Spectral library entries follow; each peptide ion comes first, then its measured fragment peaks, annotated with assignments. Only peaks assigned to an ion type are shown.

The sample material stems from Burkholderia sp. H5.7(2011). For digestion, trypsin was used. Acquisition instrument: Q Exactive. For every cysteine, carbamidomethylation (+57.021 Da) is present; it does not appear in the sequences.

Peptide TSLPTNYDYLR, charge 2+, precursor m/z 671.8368
136.076 5 Imm-Y
161.091 7 a2+
171.077 12 b2-H2O+
171.113 11 int. PT-CO
173.128 2 int. SL-CO
175.119 11 y1+
183.149 2 int. LP-CO
189.087 15 b2+
199.107 8 int. PT
201.124 1 int. SL
211.144 1 int. LP
284.161 17 b3-H2O+
288.203 2 y2+
295.139 1 int. PTN-H2O
313.152 2 int. PTN
451.267 18 y3+
512.249 5 y8-H2O++
521.253 40 y8++
566.292 9 y4+
577.794 5 y9++
591.243 2 int. PTNYD
597.292 1 b6-NH3+
729.352 10 y5+
826.372 1 y6-NH3+
843.397 26 y6+
926.436 1 y7-H2O+
944.446 29 y7+
1023.491 7 y8-H2O+
1041.500 100 y8+
1154.581 2 y9+
How sure: 0.99

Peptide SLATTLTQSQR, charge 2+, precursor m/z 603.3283
86.097 27 Imm-L/I
173.091 8 int. AT
173.128 100 a2+
175.119 11 y1+
201.123 71 b2+
272.160 19 b3+
390.208 11 y3+
494.266 7 y9-H2O++
518.263 11 y4+
619.314 62 y5+
732.403 40 y6+
833.448 53 y7+
934.489 45 y8+
1005.531 61 y9+
How sure: 0.99